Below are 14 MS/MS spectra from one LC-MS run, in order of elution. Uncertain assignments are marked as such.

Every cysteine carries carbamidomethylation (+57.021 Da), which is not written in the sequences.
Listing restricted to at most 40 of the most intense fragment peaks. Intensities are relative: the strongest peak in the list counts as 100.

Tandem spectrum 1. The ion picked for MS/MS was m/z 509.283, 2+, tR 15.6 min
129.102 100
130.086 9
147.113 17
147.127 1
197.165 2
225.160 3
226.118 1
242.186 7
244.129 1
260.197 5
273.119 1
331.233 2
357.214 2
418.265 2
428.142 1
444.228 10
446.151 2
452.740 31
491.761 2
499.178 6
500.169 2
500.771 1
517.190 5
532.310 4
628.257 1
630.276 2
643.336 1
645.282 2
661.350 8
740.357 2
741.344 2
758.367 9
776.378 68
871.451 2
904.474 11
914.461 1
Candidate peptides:
1) LKDENSAIK [secure]
Mods: none; Share of listed intensity explained: 92%; Neutral mass: 1016.551 Da; Residues the ladder does not order: none
Assigned peaks: {"y1-H2O": 129.102, "y1-NH3": 130.086, "y1": 147.113, "b2-NH3": 225.160, "b2": 242.186, "internal-KD": 244.129, "y2": 260.197, "internal-NSA": 273.119, "y3": 331.233, "b3": 357.214, "y4": 418.265, "y8-NH3²⁺": 444.228, "internal-DENS": 446.151, "y8²⁺": 452.740, "prec-NH3²⁺": 500.771, "y5": 532.310, "y6-H2O": 643.336, "y6": 661.350, "b7-H2O": 740.357, "b7-NH3": 741.344, "b7": 758.367, "y7": 776.378, "b8": 871.451, "y8": 904.474}

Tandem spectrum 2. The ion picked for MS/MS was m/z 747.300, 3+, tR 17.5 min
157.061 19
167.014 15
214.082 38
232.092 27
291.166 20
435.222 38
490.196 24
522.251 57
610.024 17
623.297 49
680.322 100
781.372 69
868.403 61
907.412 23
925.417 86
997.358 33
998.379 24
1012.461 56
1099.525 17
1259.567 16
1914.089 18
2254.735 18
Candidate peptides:
1) DKMDDM[Oxidation]TGSSGSSGSTGTSGSSGK [favoured]
2) DKM[Oxidation]DDMTGSSGSSGSTGTSGSSGK [outside chance]
The site of the modification is ambiguous.
Neutral mass: 2238.878 Da
Assigned peaks (best match): {"internal-GSS-H2O": 214.082, "internal-GSS": 232.092, "y3": 291.166, "y5": 435.222, "b4": 490.196, "y6": 522.251, "y7": 623.297, "y8": 680.322, "y9": 781.372, "y10": 868.403, "y11-H2O": 907.412, "y11": 925.417, "b9": 997.358, "y12": 1012.461}

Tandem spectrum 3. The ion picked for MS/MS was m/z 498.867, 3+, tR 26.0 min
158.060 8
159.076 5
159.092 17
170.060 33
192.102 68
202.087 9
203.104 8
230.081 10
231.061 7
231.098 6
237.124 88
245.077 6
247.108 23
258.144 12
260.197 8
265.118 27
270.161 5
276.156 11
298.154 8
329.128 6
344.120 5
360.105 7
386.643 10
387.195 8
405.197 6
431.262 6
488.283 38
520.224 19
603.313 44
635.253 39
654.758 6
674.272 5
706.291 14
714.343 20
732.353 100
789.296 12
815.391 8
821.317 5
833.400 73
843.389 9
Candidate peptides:
1) WKDEDDADDEEK [secure]
Mods: none; Share of listed intensity explained: 22%; Neutral mass: 1493.579 Da; Residues the ladder does not order: K2-D5, E11-K12
Assigned peaks: {"immonium W": 159.092, "y3²⁺": 203.104, "y2-H2O": 258.144, "y2": 276.156, "b2-NH3": 298.154, "b5-NH3²⁺": 329.128, "internal-DED": 360.105, "b6-NH3²⁺": 386.643, "y3": 405.197, "y4": 520.224, "y5": 635.253, "y11²⁺": 654.758, "b5": 674.272, "y6": 706.291, "y7": 821.317}
Apparently also in the isolation window: YTEDGGNLK, 2+, precursor 498.74. Ions: y2 260.197, b2 265.118, y4 431.262, y5 488.283, y6 603.313, y7 732.353, y8 833.400

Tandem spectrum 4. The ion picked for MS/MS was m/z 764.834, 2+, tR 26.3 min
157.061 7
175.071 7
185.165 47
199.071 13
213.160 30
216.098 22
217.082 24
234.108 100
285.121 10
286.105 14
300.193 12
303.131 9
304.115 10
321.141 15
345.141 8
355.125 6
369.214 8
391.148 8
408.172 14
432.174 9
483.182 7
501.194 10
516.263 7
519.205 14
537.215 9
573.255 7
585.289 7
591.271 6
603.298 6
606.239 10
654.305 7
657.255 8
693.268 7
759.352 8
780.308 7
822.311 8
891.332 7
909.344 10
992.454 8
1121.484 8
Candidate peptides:
1) LVSSESSSSQESSSQ [secure]
Mods: none; Share of listed intensity explained: 76%; Neutral mass: 1527.653 Da; Residues the ladder does not order: L1-V2, S4-E5, S7-Q10, S14-Q15
Assigned peaks: {"internal-SS-H2O": 157.061, "internal-SS": 175.071, "a2": 185.165, "b2": 213.160, "y2-H2O": 216.098, "y2-NH3": 217.082, "y2": 234.108, "b3": 300.193, "y3-H2O": 303.131, "y3-NH3": 304.115, "y3": 321.141, "internal-SQE": 345.141, "b4-H2O": 369.214, "y4-NH3": 391.148, "y4": 408.172, "internal-SSQE": 432.174, "b5": 516.263, "y5-H2O": 519.205, "y5": 537.215, "b6-H2O": 585.289, "b6": 603.298, "b8-H2O": 759.352, "y8-NH3": 822.311, "y9-NH3": 909.344, "b10": 992.454}

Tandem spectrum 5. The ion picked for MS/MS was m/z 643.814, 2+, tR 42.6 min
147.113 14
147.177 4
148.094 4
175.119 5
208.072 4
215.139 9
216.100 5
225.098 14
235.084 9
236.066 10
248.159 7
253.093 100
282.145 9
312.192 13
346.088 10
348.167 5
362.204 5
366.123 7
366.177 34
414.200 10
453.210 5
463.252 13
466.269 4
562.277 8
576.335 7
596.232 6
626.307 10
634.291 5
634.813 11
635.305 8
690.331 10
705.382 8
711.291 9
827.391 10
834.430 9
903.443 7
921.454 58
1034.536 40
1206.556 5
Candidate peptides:
1) DHLSEELTNTK [secure]
Mods: none; Share of listed intensity explained: 72%; Neutral mass: 1285.613 Da; Residues the ladder does not order: D1-H2
Assigned peaks: {"y1": 147.113, "internal-LT": 215.139, "internal-TN": 216.100, "a2": 225.098, "b2-H2O": 235.084, "y2": 248.159, "b2": 253.093, "b3-H2O": 348.167, "y3": 362.204, "b3": 366.177, "b4": 453.210, "y4": 463.252, "y5": 576.335, "prec-H2O²⁺": 634.813, "prec-NH3²⁺": 635.305, "y6": 705.382, "b6": 711.291, "y8-H2O": 903.443, "y8": 921.454, "y9": 1034.536}

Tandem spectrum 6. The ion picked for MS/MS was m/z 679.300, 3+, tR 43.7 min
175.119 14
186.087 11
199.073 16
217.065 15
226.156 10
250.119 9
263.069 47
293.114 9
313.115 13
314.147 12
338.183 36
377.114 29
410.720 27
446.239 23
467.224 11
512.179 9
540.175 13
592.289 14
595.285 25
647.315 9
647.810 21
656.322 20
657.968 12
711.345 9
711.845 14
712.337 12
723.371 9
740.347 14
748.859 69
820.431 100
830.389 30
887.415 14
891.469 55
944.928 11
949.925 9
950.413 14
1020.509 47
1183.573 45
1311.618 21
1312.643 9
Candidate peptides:
1) M[Oxidation]DNYGQQYEAPKQEYR [secure]
Mods: oxidation on M1; Share of listed intensity explained: 90%; Neutral mass: 2034.878 Da; Residues the ladder does not order: G5-Q6
Assigned peaks: {"y1": 175.119, "internal-GQ": 186.087, "b2-CH4SO": 199.073, "internal-PK": 226.156, "b2": 263.069, "internal-YE": 293.114, "b3-CH4SO": 313.115, "internal-GQQ": 314.147, "y2": 338.183, "b3": 377.114, "y6²⁺": 410.720, "y7²⁺": 446.239, "y3": 467.224, "a4": 512.179, "b4": 540.175, "y9²⁺": 592.289, "y4": 595.285, "y10-H2O²⁺": 647.315, "y10-NH3²⁺": 647.810, "y10²⁺": 656.322, "prec-CH4SO³⁺": 657.968, "y11-H2O²⁺": 711.345, "y11-H2O²⁺ iso1": 711.845, "y5": 723.371, "y12-NH3²⁺": 740.347, "y12²⁺": 748.859, "y6": 820.431, "y13²⁺": 830.389, "y14²⁺": 887.415, "y7": 891.469, "y15²⁺": 944.928, "y8": 1020.509, "y9": 1183.573}

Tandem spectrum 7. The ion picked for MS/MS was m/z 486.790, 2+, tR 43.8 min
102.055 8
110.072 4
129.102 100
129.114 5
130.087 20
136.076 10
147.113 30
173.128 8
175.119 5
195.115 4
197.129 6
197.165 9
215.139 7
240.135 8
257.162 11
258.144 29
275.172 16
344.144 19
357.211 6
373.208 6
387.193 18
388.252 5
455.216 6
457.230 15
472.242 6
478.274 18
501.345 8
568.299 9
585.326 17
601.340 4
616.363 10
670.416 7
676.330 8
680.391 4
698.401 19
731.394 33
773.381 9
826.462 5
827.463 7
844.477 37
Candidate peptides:
1) KLDDLIQK [secure]
Mods: none; Share of listed intensity explained: 79%; Neutral mass: 971.565 Da; Residues the ladder does not order: none
Assigned peaks: {"y1-H2O": 129.102, "y1-NH3": 130.087, "y1": 147.113, "y2-H2O": 257.162, "y2-NH3": 258.144, "y2": 275.172, "internal-LDD": 344.144, "b3": 357.211, "y3": 388.252, "b4-NH3": 455.216, "internal-LDDL": 457.230, "b4": 472.242, "prec-NH3²⁺": 478.274, "y4": 501.345, "b5-NH3": 568.299, "b5": 585.326, "y5": 616.363, "a6": 670.416, "b6-H2O": 680.391, "b6": 698.401, "y6": 731.394, "b7": 826.462, "y7-NH3": 827.463, "y7": 844.477}

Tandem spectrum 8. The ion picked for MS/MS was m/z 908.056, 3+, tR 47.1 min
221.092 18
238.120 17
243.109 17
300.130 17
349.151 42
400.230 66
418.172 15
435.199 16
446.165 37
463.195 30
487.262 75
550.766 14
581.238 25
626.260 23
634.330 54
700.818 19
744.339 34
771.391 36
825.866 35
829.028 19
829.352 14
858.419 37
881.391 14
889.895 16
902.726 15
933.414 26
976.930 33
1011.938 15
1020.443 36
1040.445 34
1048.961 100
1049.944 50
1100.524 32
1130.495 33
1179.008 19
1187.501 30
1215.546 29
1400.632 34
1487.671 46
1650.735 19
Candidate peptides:
1) YGQNYGSSSQYSGQDNQSHFSPQR [secure]
Mods: none; Share of listed intensity explained: 87%; Neutral mass: 2721.146 Da; Residues the ladder does not order: Y1-G2, G13-Q14, N16-Q17, P22-R24
Assigned peaks: {"b2": 221.092, "internal-QN": 243.109, "internal-GQN": 300.130, "b3": 349.151, "y3": 400.230, "a4": 435.199, "b4-NH3": 446.165, "b4": 463.195, "y4": 487.262, "y9²⁺": 550.766, "b5": 626.260, "y5": 634.330, "y12²⁺": 700.818, "y13²⁺": 744.339, "y6": 771.391, "y14²⁺": 825.866, "y7": 858.419, "y15-NH3²⁺": 881.391, "y15²⁺": 889.895, "y16²⁺": 933.414, "y17²⁺": 976.930, "y18-NH3²⁺": 1011.938, "y18²⁺": 1020.443, "y19-NH3²⁺": 1040.445, "y19²⁺": 1048.961, "y9": 1100.524, "y20²⁺": 1130.495, "y21-NH3²⁺": 1179.008, "y21²⁺": 1187.501, "y10": 1215.546, "y12": 1400.632, "y13": 1487.671, "y14": 1650.735}

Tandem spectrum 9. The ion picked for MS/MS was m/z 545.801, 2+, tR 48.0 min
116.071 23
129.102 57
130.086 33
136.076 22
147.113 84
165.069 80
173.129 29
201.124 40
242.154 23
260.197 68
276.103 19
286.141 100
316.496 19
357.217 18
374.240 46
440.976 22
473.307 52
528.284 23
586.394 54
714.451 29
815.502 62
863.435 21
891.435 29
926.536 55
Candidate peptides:
1) M[Oxidation]QTQLVNLK [secure]
Mods: oxidation on M1; Share of listed intensity explained: 57%; Neutral mass: 1089.587 Da; Residues the ladder does not order: M1-Q2
Assigned peaks: {"y1-H2O": 129.102, "y1-NH3": 130.086, "y1": 147.113, "y2": 260.197, "b2": 276.103, "y3-NH3": 357.217, "y3": 374.240, "y4": 473.307, "y5": 586.394, "y6": 714.451, "y7": 815.502, "y8-NH3": 926.536}

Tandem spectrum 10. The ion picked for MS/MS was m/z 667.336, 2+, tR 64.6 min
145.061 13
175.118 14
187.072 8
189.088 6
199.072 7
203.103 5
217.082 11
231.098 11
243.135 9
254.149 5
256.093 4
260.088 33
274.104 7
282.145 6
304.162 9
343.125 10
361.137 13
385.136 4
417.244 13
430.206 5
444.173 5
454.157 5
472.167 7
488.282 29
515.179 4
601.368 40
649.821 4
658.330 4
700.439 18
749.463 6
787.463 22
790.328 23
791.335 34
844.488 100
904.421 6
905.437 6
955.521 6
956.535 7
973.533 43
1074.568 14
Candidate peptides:
1) SGDTEGSVLALER [secure]
Mods: none; Share of listed intensity explained: 79%; Neutral mass: 1332.657 Da; Residues the ladder does not order: S1-G2
Assigned peaks: {"b2": 145.061, "y1": 175.118, "internal-EG": 187.072, "internal-DT-CO": 189.088, "internal-DT-H2O": 199.072, "internal-TE-CO": 203.103, "internal-DT": 217.082, "internal-TE": 231.098, "internal-LE": 243.135, "internal-GDT-H2O": 256.093, "b3": 260.088, "internal-GDT": 274.104, "y2": 304.162, "b4-H2O": 343.125, "b4": 361.137, "y3": 417.244, "b5-H2O": 472.167, "y4": 488.282, "y5": 601.368, "prec-H2O²⁺": 658.330, "y6": 700.439, "y7": 787.463, "y8": 844.488, "y9-H2O": 955.521, "y9": 973.533, "y10": 1074.568}

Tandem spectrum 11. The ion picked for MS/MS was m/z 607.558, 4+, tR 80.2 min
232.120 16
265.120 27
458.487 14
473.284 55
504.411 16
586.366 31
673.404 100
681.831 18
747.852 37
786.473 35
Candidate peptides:
1) EYGVHVHGVDLSSNM[Oxidation]ISIGLQR [uncertain]
Neutral mass: 2426.203 Da
Assigned peaks: {"a2": 265.120, "y4": 473.284, "y5": 586.366, "y6": 673.404, "b13-H2O²⁺": 681.831, "b14²⁺": 747.852}

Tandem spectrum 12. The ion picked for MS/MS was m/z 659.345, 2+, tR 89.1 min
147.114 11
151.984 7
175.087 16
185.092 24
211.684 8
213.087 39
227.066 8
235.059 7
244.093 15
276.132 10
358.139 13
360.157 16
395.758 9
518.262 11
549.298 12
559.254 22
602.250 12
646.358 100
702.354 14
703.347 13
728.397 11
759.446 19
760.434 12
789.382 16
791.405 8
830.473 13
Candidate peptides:
1) DPFQALPPGTFK [secure]
Mods: none; Share of listed intensity explained: 57%; Neutral mass: 1316.675 Da; Residues the ladder does not order: D1-P2, P8-F11
Assigned peaks: {"y1": 147.114, "a2": 185.092, "b2": 213.087, "b3": 360.157, "y5": 549.298, "b5": 559.254, "y6": 646.358, "y7": 759.446, "y8": 830.473}

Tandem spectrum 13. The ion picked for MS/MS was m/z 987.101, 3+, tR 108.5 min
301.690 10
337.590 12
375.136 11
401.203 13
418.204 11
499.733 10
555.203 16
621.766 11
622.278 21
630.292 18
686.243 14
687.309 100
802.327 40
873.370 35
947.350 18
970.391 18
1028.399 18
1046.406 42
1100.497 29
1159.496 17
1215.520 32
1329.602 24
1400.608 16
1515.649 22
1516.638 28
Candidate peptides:
1) EGEEQMDQVITALDANDINADGPDNER [probable]
Mods: none; Share of listed intensity explained: 80%; Neutral mass: 2958.281 Da; Residues the ladder does not order: E1-Q8, T11-L13, A15-N16, I18-N19, P23-D24, N25-R27
Assigned peaks: {"internal-QMD": 375.136, "internal-TALD": 401.203, "y3": 418.204, "b5-H2O": 555.203, "y5": 630.292, "b6-H2O": 686.243, "y6": 687.309, "y7": 802.327, "y8": 873.370, "b8": 947.350, "y9-NH3": 970.391, "b9-H2O": 1028.399, "b9": 1046.406, "y10": 1100.497, "b10": 1159.496, "y11": 1215.520, "y13": 1400.608, "y14": 1515.649}

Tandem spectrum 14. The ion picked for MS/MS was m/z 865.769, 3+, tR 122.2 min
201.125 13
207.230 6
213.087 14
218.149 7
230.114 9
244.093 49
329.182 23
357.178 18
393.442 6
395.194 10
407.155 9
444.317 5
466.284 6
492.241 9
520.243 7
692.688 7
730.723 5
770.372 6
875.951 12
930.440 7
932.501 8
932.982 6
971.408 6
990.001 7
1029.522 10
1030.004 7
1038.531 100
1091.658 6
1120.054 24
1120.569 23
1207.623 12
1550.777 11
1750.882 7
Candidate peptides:
1) AGDIYPDISIEDVEAYERDILAK [probable]
Mods: none; Share of listed intensity explained: 74%; Neutral mass: 2594.285 Da; Residues the ladder does not order: A1-D3, S9-I10, E11-V13, E14-D19, A22-K23
Assigned peaks: {"y2-NH3": 201.125, "internal-PD": 213.087, "y2": 218.149, "b3": 244.093, "a4": 329.182, "b4": 357.178, "y4": 444.317, "b5": 520.243, "y15²⁺": 875.951, "y16²⁺": 932.501, "y17²⁺": 990.001, "y18-H2O²⁺": 1029.522, "y18-NH3²⁺": 1030.004, "y18²⁺": 1038.531, "y19²⁺": 1120.054, "y10": 1207.623, "y13": 1550.777, "y15": 1750.882}

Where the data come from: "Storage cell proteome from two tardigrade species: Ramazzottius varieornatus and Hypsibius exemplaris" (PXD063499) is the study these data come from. The study covers Ramazzottius varieornatus and Hypsibius exemplaris. Sample details: material: storage cells; treatment: starved 48 h. Protein cleavage by trypsin. Mass spectrometer: Orbitrap Exploris 480. Fragmentation method: HCD.